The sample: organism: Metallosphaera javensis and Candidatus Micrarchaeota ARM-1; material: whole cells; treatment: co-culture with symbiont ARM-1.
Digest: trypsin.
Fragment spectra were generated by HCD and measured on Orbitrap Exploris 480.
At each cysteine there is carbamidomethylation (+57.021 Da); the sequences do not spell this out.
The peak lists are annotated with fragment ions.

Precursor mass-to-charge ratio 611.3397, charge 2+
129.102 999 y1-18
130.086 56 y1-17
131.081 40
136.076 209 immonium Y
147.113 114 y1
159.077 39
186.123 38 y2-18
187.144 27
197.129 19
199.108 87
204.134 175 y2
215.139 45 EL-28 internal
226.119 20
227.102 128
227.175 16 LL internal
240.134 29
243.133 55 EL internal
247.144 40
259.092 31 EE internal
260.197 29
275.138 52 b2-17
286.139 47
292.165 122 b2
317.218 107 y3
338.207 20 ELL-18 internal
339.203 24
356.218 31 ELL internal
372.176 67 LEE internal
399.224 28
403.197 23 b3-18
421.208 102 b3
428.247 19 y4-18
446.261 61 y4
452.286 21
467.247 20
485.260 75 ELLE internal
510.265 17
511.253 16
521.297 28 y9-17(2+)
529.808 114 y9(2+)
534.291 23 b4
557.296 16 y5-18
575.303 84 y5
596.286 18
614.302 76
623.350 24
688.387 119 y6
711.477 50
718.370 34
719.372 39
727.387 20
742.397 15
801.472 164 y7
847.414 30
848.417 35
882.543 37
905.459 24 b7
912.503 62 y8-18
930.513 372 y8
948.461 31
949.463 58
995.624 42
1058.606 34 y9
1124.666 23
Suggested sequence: YKELLEEIGK, probability 0.99
Mods: none
Formula: C56H92N12O18
Theoretical neutral mass: 1220.6653 Da
Explained intensity: 75%
Backbone bonds with an ion: 9 of 9
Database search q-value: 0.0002
Precursor neutral mass: 1220.665 Da
Order not fixed by the main ion series: none